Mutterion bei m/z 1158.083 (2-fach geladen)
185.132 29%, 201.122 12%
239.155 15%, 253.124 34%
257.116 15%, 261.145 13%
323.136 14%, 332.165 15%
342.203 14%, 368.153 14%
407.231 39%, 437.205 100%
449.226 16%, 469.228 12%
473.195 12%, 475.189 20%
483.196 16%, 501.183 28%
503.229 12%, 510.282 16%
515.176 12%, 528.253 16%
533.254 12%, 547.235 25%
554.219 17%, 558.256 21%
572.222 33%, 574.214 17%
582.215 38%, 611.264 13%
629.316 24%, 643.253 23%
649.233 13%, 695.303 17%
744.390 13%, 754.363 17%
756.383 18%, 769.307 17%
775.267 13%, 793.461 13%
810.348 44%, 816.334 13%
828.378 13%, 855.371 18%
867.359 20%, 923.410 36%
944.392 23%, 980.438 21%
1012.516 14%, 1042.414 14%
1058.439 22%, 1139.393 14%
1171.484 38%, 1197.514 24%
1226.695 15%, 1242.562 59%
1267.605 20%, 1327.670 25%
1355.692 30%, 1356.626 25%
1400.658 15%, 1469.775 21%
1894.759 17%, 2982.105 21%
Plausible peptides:
1) EADIREDDNIAIIDVPVPSFS: 90%
PTMs: none | Monoisotopic mass: 2314.1329 Da | Matched intensity: 26% | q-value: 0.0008 | Neutral mass: 2314.151 Da | Stretches of unproven order: E1-D8, I13-V17, P18-S19, F20-S21
Peak labels:
185.132 29% [n/a], 201.122 12% [n/a]
239.155 15% [n/a], 253.124 34% [y2]
257.116 15% [n/a], 261.145 13% [n/a]
323.136 14% [n/a], 332.165 15% [int(PSF)]
342.203 14% [int(IID)], 368.153 14% [n/a]
407.231 39% [n/a], 437.205 100% [y4]
449.226 16% [n/a], 469.228 12% [n/a]
473.195 12% [n/a], 475.189 20% [n/a]
483.196 16% [n/a], 501.183 28% [n/a]
503.229 12% [n/a], 510.282 16% [n/a]
515.176 12% [n/a], 528.253 16% [n/a]
533.254 12% [n/a], 547.235 25% [n/a]
554.219 17% [n/a], 558.256 21% [n/a]
572.222 33% [n/a], 574.214 17% [n/a]
582.215 38% [n/a], 611.264 13% [n/a]
629.316 24% [n/a], 643.253 23% [n/a]
649.233 13% [n/a], 695.303 17% [n/a]
744.390 13% [n/a], 754.363 17% [n/a]
756.383 18% [n/a], 769.307 17% [n/a]
775.267 13% [n/a], 793.461 13% [n/a]
810.348 44% [n/a], 816.334 13% [n/a]
828.378 13% [n/a], 855.371 18% [n/a]
867.359 20% [n/a], 923.410 36% [n/a]
944.392 23% [b8], 980.438 21% [n/a]
1012.516 14% [n/a], 1042.414 14% [n/a]
1058.439 22% [b9], 1139.393 14% [n/a]
1171.484 38% [b10], 1197.514 24% [n/a]
1226.695 15% [n/a], 1242.562 59% [b11]
1267.605 20% [n/a], 1327.670 25% [n/a]
1355.692 30% [b12], 1356.626 25% [n/a]
1400.658 15% [n/a], 1469.775 21% [y14-NH3]
1894.759 17% [n/a], 2982.105 21% [n/a]

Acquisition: The sample material stems from Homo sapiens. Sample conditions: run type: fraction series; strain: IHW09063; material: HLA-homozygous B lymphoblastoid cells; medium: RPMI with 15% fetal bovine serum and sodium pyruvate; extract: HLA-DQ-bound peptides (SPVL3 antibody affinity eluate); fraction: RP-HPLC fraction 25. No enzymatic digestion preceded the measurement of these peptides. Instrument = TripleTOF 5600.